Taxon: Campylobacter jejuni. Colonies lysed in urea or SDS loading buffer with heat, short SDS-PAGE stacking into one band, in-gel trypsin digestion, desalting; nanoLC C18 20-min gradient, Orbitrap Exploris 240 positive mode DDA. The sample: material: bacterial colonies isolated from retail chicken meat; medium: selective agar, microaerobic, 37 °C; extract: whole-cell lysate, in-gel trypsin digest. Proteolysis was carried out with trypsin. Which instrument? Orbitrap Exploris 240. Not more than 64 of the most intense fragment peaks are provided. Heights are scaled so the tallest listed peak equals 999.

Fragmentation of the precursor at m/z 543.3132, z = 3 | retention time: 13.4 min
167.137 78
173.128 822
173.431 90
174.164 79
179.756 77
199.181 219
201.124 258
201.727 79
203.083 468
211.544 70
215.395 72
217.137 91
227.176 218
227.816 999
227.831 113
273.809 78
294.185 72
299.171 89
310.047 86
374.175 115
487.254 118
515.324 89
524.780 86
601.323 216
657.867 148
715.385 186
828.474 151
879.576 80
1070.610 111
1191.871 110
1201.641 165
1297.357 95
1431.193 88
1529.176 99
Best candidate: TVIIMELIHNVAFK (0.99)
Formula: C76H126N18O19S
Precursor mass error: +0.6 ppm
Matched intensity: 38%
Backbone bonds with an ion: 7 of 13
Source protein: ATP synthase subunit beta (atpD, Q0PC30)
Residues: 159-172
Species: Campylobacter jejuni
Order not fixed by the main ion series: T1-V2, E6-L7, H9-A12, F13-K14
Explained peaks: y_2 = 294.19; y_6 = 715.39; y_7 = 828.47; y_9 = 1070.61; y_10 = 1201.64; y_10++ = 601.32; y_11++ = 657.87; b_2 = 201.12; a_2 = 173.13; internal IME = 374.18